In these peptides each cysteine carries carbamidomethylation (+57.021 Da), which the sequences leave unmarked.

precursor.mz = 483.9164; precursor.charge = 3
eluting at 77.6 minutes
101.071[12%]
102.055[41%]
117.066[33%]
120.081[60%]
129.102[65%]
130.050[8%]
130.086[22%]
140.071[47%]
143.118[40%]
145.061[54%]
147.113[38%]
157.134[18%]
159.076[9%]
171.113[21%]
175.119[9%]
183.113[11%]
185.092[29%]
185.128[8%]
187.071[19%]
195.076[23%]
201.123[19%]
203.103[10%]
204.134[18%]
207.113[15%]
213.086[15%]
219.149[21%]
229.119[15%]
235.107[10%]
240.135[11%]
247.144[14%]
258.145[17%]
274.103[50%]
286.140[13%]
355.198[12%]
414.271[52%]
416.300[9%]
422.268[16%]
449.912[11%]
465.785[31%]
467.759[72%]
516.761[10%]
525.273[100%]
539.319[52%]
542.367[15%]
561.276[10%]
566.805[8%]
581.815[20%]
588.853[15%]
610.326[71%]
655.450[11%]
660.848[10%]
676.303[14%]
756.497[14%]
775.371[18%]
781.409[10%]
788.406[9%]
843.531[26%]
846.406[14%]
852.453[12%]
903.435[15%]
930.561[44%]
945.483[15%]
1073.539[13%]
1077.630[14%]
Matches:
1) ETGLDGFRAEVQK 0.99
Modified residues: none
Monoisotopic mass: 1448.7260 Da
Precursor mass error: +1.0 ppm
Share of listed intensity explained: 37%
Cleavages seen: 6 of 12
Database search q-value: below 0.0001
Taxon: Pseudomonas aeruginosa
Observed mass: 1448.727 Da
Peak identities:
101.071[12%] immonium Q
102.055[41%] a1
117.066[33%] ?
120.081[60%] immonium F
129.102[65%] y1-H2O
130.050[8%] ?
130.086[22%] y1-NH3
140.071[47%] ?
143.118[40%] ?
145.061[54%] ?
147.113[38%] y1
157.134[18%] ?
159.076[9%] ?
171.113[21%] ?
175.119[9%] ?
183.113[11%] ?
185.092[29%] ?
185.128[8%] ?
187.071[19%] ?
195.076[23%] ?
201.123[19%] ?
203.103[10%] a2
204.134[18%] ?
207.113[15%] ?
213.086[15%] b2-H2O
219.149[21%] ?
229.119[15%] ?
235.107[10%] ?
240.135[11%] ?
247.144[14%] ?
258.145[17%] y2-NH3
274.103[50%] ?
286.140[13%] internal GLD
355.198[12%] ?
414.271[52%] ?
416.300[9%] ?
422.268[16%] ?
449.912[11%] ?
465.785[31%] ?
467.759[72%] y8++
516.761[10%] y9-NH3++
525.273[100%] y9++
539.319[52%] ?
542.367[15%] ?
561.276[10%] ?
566.805[8%] ?
581.815[20%] y10++
588.853[15%] ?
610.326[71%] y11++
655.450[11%] ?
660.848[10%] y12++
676.303[14%] ?
756.497[14%] ?
775.371[18%] ?
781.409[10%] ?
788.406[9%] ?
843.531[26%] ?
846.406[14%] ?
852.453[12%] ?
903.435[15%] ?
930.561[44%] ?
945.483[15%] ?
1073.539[13%] ?
1077.630[14%] ?
Probable co-eluting peptide: SGEVFSSTLKPIGK, 3+, precursor 483.94. Ions: 145.061 b2 | 204.134 y2 | 274.103 b3 | 414.271 y4 | 542.367 y5 | 655.450 y6 | 756.497 y7 | 843.531 y8 | 930.561 y9 | 1077.630 y10

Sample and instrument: Sample organism: Pseudomonas aeruginosa PAO1. Experimental condition: strain: PAO1; material: cell lysate; medium: iron-starvation medium. The peptides result from digestion with trypsin. Note that the instrument was Q Exactive.